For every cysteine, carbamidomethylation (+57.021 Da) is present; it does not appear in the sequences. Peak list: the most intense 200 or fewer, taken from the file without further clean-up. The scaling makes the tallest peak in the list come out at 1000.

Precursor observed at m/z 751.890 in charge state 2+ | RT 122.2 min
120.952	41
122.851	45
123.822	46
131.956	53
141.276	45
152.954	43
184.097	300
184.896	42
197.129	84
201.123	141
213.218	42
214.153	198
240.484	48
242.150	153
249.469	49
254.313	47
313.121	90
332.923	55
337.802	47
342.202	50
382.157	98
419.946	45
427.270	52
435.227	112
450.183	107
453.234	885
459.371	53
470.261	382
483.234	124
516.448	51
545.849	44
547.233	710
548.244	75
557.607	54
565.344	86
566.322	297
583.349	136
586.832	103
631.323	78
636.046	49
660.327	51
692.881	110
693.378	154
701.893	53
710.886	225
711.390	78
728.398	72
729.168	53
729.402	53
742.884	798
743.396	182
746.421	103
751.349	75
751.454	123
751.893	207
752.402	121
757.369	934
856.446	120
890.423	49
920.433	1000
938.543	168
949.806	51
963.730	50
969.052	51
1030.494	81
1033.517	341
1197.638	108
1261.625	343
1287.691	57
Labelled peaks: y2+ at 313.121, y3+ at 450.183, y4+ at 547.233, y6+ at 757.369, y7+ at 920.433, y8+ at 1033.517, y9+ at 1261.625, y9++ at 631.323, b2+ at 242.150, b3+ at 470.261, b4+ at 583.349, y4-CH4SO+ at 483.234, b3-NH3+ at 453.234, b4-NH3+ at 566.322, b5-H2O+ at 728.398, b7-H2O+ at 938.543, b9-H2O++ at 586.832, a2+ at 214.153, p-H2O++ at 742.884, p++ at 751.893, int. LK[+100.0160] at 342.202, int. PHM[+15.9949] at 382.157, b5-H2O+ isotope at 729.402
Sequence: QLK[+100.0160]IYPLPHM[+15.9949]F
Probability: 90%
Chemical formula: C72H107N15O18S; Theoretical neutral mass: 1501.7639 Da; Share of listed intensity explained: 67%; Bond coverage: 7 of 10; Source protein: Succinate dehydrogenase [ubiquinone] iron-sulfur subunit, mitochondrial (SDH2, P21801); Position in protein: 118-128; Residues the ladder does not order: Q1-L2, P6-L7, M10-F11

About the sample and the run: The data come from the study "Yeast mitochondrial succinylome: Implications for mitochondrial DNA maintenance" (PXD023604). Sample species: Saccharomyces cerevisiae. The study maps lysine succinylation of proteins in purified mitochondria of Saccharomyces cerevisiae. Mitoplasts from wild type and an LSC1 deletion strain (succinyl-CoA ligase subunit) were analysed in biological triplicates, with anti-succinyllysine enrichment and a protein background aliquot. Sample details: material: mitochondria (mitoplasts); genotype: wild type; extract: anti-succinyllysine enrichment. Enzymatic digestion was performed using trypsin. Precursors were fragmented using HCD; instrument: LTQ Orbitrap Elite.